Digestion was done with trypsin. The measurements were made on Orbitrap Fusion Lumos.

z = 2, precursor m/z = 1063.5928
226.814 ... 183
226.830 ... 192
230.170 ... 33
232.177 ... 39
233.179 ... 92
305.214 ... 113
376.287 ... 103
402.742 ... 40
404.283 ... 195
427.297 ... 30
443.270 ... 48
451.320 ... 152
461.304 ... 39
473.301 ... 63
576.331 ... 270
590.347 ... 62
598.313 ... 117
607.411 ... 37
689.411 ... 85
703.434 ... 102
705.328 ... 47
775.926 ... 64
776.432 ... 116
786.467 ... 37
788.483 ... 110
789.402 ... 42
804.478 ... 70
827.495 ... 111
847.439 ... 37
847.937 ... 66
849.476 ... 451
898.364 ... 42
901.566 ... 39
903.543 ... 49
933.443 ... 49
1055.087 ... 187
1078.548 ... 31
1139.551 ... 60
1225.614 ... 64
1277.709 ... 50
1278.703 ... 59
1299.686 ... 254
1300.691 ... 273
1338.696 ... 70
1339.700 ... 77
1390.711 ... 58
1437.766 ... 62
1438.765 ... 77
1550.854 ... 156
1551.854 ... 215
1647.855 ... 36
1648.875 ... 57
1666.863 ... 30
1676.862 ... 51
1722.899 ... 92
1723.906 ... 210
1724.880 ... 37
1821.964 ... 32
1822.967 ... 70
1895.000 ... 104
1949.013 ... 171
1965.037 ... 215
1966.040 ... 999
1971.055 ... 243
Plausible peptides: {"[+304.2071]-VGDIVIFNDGYGVK[+304.2071] + a sodium ion in place of a proton (+21.982 Da) (site open)": "fairly high, 90%"}
Precursor neutral mass: 2125.171 Da
What each peak is: {"1300.691": "b9+ iso1", "576.331": "b3+", "1299.686": "b9+", "1551.854": "y11+ iso1", "404.283": "b1+", "1055.087": "parent-NH3++", "1550.854": "y11+", "451.320": "y1+", "776.432": "y11++ iso1", "305.214": "intact tag", "827.495": "y5+", "788.483": "b5+", "376.287": "a1+", "1722.899": "y13+", "689.411": "b4+", "1438.765": "y10+ iso1", "1339.700": "y9+ iso1", "1338.696": "y9+", "1225.614": "y8+", "775.926": "y11++", "1437.766": "y10+", "901.566": "b6+", "461.304": "b2+", "607.411": "y3+", "1647.855": "y12-H2O+", "1078.548": "y7+"}